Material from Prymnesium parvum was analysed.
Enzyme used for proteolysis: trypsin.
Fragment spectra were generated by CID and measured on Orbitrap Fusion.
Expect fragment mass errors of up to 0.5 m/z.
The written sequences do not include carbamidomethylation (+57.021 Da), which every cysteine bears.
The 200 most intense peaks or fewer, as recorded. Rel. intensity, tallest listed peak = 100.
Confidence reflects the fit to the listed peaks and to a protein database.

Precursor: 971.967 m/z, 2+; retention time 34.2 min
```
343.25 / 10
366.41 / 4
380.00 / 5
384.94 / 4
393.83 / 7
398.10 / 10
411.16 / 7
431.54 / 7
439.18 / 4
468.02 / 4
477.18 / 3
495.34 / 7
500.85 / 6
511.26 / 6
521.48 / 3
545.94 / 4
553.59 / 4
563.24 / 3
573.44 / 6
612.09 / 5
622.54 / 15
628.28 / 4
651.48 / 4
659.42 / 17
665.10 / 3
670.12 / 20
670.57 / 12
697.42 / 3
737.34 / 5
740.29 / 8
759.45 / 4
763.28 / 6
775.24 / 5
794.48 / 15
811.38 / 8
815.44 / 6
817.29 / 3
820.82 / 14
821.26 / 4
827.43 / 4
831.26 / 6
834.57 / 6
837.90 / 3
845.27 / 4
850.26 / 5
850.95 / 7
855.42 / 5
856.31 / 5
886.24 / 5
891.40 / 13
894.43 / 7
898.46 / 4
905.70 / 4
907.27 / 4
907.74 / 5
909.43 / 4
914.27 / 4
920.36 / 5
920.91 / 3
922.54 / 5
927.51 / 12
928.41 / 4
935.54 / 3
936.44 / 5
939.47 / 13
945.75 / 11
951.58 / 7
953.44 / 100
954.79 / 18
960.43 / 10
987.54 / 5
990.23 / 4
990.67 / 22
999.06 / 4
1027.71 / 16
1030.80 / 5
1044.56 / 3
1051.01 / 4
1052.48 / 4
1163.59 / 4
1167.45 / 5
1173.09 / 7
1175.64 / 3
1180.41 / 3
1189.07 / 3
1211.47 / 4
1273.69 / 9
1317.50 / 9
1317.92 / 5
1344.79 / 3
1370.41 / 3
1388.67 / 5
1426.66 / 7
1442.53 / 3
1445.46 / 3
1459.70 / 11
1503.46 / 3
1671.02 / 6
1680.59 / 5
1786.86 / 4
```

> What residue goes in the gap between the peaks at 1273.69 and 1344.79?
The gap comes to 71.10. The residue that fits is alanine (A), residue mass 71.04.

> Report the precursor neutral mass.
Result 1941.919 Da; calc: (m/z − 1.00728) × 2.

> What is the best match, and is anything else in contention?
VQQQAAHQVPADASSYSR [confident, 99%]

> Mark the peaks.
  953.44 y9
  990.67 b9
  670.12 y6
  659.42 y12 2+
  794.48 y15 2+
  891.40 b8
  1459.70 y14
  1317.50 y12
  1273.69 b12
  763.28 b7
  1388.67 y13
  856.31 y8
  936.44 y9-NH3
  1052.48 y10
  1163.59 y11-NH3
  935.54 y9-H2O
  1344.79 b13

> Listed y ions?
y6, y8, y9, y10, y12, y13, y14 and y15.